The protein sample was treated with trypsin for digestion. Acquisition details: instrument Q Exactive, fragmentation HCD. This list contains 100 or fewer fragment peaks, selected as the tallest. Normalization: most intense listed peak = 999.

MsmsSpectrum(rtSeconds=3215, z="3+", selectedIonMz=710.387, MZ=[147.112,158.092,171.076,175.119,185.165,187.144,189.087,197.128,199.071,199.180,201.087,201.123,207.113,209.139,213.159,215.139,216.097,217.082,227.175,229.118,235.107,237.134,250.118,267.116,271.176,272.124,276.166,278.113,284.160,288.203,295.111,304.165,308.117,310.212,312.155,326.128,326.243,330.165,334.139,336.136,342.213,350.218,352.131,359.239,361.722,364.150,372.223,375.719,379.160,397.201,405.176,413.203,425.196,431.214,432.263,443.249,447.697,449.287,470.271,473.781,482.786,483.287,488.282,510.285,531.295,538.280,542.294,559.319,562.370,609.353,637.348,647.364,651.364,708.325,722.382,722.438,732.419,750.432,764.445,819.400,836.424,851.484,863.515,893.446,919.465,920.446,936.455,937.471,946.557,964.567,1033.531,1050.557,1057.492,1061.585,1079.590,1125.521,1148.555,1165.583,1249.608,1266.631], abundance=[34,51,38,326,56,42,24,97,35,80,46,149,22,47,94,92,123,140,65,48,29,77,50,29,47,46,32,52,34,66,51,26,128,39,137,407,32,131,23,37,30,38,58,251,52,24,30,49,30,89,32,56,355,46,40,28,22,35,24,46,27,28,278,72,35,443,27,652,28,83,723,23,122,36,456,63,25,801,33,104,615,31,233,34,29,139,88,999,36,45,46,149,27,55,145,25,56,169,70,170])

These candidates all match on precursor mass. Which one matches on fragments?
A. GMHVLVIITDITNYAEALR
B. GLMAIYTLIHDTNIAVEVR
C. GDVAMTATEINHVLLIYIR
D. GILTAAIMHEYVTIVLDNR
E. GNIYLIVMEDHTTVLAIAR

A fits best.

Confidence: confident
Peak annotations: 175.119: y1 | 288.203: y2 | 359.239: y3 | 488.282: y4 | 559.319: y5 | 722.382: y6 | 836.424: y7 | 937.471: y8 | 1050.557: y9 | 1165.583: y10 | 1266.631: y11 | 326.128: b3 | 425.196: b4 | 538.280: b5 | 637.348: b6 | 750.432: b7 | 375.719: b7^2 | 863.515: b8 | 432.263: b8^2 | 964.567: b9 | 482.786: b9^2 | 1079.590: b10 | 647.364: b12^2 | 158.092: y1-NH3 | 271.176: y2-NH3 | 342.213: y3-NH3 | 470.271: y4-H2O | 542.294: y5-NH3 | 819.400: y7-NH3 | 919.465: y8-H2O | 920.446: y8-NH3 | 1033.531: y9-NH3 | 1148.555: y10-NH3 | 1249.608: y11-NH3 | 308.117: b3-H2O | 732.419: b7-H2O | 946.557: b9-H2O | 473.781: b9-H2O^2 | 1061.585: b10-H2O | 531.295: b10-H2O^2 | 397.201: a4 | 510.285: a5 | 609.353: a6 | 722.438: a7 | 185.165: int. VL-CO | 187.144: int. IT-CO | 189.087: int. TD-CO | 197.128: int. IT-H2O | 199.071: int. TD-H2O | 199.180: int. II-CO | 201.087: int. AE | 201.123: int. DI-CO | 207.113: int. YA-CO | 209.139: int. HV-CO | 213.159: int. VL | 215.139: int. IT | 216.097: int. TN | 217.082: int. TD | 227.175: int. II | 229.118: int. DI | 235.107: int. YA | 237.134: int. HV | 250.118: int. NY-CO | 272.124: int. AEA | 278.113: int. NY | 312.155: int. ITD-H2O | 326.243: int. LVI | 330.165: int. ITD | 350.218: int. HVL | 364.150: int. YAE | 379.160: int. TNY | 431.214: int. TDIT | 443.249: int. IITD | 449.287: int. HVLV | 483.287: b9^2 isotope